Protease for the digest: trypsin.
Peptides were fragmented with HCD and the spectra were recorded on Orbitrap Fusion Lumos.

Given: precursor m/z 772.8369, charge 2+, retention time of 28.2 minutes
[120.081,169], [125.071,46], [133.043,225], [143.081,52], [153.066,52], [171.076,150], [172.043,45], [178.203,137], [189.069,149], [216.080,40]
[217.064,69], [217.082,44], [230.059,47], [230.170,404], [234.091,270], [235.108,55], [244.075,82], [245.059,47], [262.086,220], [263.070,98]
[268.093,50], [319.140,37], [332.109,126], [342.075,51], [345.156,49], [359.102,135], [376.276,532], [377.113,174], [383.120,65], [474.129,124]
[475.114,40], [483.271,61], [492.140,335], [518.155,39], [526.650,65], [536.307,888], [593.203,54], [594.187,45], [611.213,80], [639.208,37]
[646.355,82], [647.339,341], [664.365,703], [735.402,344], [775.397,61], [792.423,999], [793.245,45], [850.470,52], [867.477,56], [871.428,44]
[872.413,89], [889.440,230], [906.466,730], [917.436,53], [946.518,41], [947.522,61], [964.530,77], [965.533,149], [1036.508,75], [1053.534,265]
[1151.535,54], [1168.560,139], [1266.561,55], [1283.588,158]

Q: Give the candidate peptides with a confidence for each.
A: C[Carbamidomethyl]TDDFNGAQC[Carbamidomethyl]K[TMT6plex]
Probability: 99%

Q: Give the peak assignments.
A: immonium F (120.081), a1 (133.043), int. TD (217.082), whole tag (230.170), a2 (234.091), b2-H2O (244.075), b2 (262.086), int. FNG (319.140), int. TDD (332.109), b3-H2O (359.102), y1 (376.276), b3 (377.113), b4-H2O (474.129), b4 (492.140), y2 (536.307), a5 (611.213), b5 (639.208), y3-H2O (646.355), y3-NH3 (647.339), y3 (664.365), y4 (735.402), y5-NH3 (775.397), y5 (792.423), b7-NH3 (793.245), y6-NH3 (889.440), y6 (906.466), y7-NH3 (1036.508), y7 (1053.534), y8-NH3 (1151.535), y8 (1168.560), y9-NH3 (1266.561), y9 (1283.588)